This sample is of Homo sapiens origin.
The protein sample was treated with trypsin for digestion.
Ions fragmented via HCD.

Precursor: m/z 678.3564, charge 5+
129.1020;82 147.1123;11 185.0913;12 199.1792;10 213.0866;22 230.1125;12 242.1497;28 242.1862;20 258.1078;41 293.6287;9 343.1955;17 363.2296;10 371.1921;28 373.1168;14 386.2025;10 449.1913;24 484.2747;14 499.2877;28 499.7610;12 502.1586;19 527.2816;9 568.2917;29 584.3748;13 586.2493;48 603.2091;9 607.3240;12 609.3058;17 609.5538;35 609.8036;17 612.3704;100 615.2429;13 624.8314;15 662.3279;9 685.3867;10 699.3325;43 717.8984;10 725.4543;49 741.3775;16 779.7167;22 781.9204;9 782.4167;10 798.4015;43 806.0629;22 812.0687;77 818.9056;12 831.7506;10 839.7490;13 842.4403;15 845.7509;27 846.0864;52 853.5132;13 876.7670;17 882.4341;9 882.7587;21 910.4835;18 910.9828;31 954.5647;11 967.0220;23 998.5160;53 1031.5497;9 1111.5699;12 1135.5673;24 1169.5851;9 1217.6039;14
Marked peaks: 185.0913 -> int. PD-CO | 213.0866 -> int. PD | 230.1125 -> int. QT | 242.1497 -> int. LQ | 242.1862 -> b2 | 258.1078 -> int. GEA | 293.6287 -> y4++ | 343.1955 -> int. LQT | 363.2296 -> b7++ | 371.1921 -> int. GEAL | 373.1168 -> int. PDC(cam) | 386.2025 -> int. KGEA | 449.1913 -> y3 | 499.2877 -> b5 | 499.7610 -> y8++ | 502.1586 -> int. PDC(cam)E | 568.2917 -> y9++ | 584.3748 -> a6 | 586.2493 -> y4 | 607.3240 -> y15+++ | 612.3704 -> b6 | 615.2429 -> int. PDC(cam)EI | 624.8314 -> y10++ | 699.3325 -> y5 | 725.4543 -> b7 | 741.3775 -> y18+++ | 779.7167 -> y19+++ | 781.9204 -> y13++ | 782.4167 -> y13++ 13C | 798.4015 -> y6 | 812.0687 -> y20+++ | 845.7509 -> y21+++ | 846.0864 -> y21+++ 13C | 853.5132 -> b8 | 910.4835 -> y15++ | 910.9828 -> y15++ 13C | 954.5647 -> b9 | 967.0220 -> y16++ | 998.5160 -> y8 | 1031.5497 -> y17++ | 1111.5699 -> y18++ | 1135.5673 -> y9 | 1217.6039 -> y20++
Putative peptide: LKGEALLQTPDC(cam)EIKEEGKIHSLVLHNC(cam)R - 99%
Modifications: carbamidomethylation on C12 and carbamidomethylation on C28
Elemental formula: C145H243N43O46S2
Calculated mass: 3386.7439 Da
Explained intensity: 75%
Source protein: Titin (TTN, Q8WZ42)
Observed mass: 3386.746 Da